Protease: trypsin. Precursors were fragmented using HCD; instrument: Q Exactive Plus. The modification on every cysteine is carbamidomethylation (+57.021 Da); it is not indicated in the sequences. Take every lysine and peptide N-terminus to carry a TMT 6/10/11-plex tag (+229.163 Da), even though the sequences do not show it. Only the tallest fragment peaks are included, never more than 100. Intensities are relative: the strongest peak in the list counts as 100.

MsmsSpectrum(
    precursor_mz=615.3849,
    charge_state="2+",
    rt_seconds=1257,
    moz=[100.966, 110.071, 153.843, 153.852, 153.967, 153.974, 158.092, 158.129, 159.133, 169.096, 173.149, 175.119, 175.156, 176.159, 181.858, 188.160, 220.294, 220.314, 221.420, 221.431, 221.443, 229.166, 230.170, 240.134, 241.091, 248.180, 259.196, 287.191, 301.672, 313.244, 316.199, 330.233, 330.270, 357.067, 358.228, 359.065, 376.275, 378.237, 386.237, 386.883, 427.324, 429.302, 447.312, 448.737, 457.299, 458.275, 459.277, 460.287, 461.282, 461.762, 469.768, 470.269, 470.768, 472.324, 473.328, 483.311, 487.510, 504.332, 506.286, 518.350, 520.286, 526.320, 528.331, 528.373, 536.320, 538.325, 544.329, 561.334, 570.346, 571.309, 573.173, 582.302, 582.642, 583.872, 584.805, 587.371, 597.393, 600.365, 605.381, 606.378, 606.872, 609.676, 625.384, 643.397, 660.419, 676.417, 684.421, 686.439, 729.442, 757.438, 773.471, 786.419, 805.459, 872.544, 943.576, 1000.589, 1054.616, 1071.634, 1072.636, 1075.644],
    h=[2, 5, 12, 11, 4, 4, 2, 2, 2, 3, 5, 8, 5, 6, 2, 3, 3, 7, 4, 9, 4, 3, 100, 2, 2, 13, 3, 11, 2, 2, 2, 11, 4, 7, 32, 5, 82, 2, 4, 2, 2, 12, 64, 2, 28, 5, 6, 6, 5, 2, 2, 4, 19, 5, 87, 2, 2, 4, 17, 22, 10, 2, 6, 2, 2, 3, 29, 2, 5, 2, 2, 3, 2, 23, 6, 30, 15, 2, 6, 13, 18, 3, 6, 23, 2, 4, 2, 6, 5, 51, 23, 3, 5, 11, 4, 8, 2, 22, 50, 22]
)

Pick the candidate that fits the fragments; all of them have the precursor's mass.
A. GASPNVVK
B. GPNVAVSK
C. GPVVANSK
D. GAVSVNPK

D, GAVSVNPK.

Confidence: very strong, 99%
Peak assignments:
whole tag: 230.170
a1: 259.196
b1: 287.191
a2: 330.233
b2: 358.228
y1: 376.275
y5-H2O++: 378.237
a3: 429.302
b3: 457.299
y2: 473.328
b4-H2O: 526.320
b4: 544.329
y3-NH3: 570.346
y3: 587.371
p-H2O++: 606.378
p-NH3++: 606.872
b5-H2O: 625.384
b5: 643.397
y4: 686.439
a6: 729.442
b6: 757.438
y5: 773.471
y6: 872.544
y7: 943.576